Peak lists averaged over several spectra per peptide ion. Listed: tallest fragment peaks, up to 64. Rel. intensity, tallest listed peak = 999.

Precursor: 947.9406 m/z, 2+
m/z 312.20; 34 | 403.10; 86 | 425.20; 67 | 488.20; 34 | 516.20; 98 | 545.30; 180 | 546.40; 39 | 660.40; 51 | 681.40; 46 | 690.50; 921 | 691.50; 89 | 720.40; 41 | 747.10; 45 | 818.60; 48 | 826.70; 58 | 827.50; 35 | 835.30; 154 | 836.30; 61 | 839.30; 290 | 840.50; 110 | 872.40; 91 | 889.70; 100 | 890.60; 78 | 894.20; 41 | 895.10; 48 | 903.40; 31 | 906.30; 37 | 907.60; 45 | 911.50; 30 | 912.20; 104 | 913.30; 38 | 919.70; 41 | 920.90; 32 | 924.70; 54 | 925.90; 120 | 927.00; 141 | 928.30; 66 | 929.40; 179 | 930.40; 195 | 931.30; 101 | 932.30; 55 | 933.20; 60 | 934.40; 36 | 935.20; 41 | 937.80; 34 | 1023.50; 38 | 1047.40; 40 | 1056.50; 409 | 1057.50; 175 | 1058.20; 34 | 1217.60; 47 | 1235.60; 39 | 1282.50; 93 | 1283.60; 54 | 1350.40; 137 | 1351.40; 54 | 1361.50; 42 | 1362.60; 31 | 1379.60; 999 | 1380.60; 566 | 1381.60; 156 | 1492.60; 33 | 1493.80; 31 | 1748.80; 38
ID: LEC[Carbamidomethyl]LPPEPSPDDPDSVK 0.99
Modified residues: carbamidomethylation on C3
Explained intensity: 62%
Backbone bonds with an ion: 8 of 16
Protein: FAS-associated factor 2 (Faf2, Q5BK32)
Protein positions: 248-264
Order taken from the database: L1-C3, P6-E7, P8-S9, P10-D11, P13-V16
Interpreted peaks:
403.10,b3
488.20,a4
516.20,b4
545.30,y5
546.40,y5 M+1
660.40,y6
690.50,y13++
839.30,b7
872.40,y8
1023.50,b9
1056.50,y10
1057.50,y10 M+1
1217.60,b11-H2O
1235.60,b11
1282.50,y12
1283.60,y12 M+1
1350.40,b12
1351.40,b12 M+1
1361.50,y13-H2O
1379.60,y13
1380.60,y13 M+1
1492.60,y14
1748.80,b16

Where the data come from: The sample was prepared from Rattus norvegicus. Tandem mass spectra were obtained by CID. Fragment tolerance: 0.5 m/z.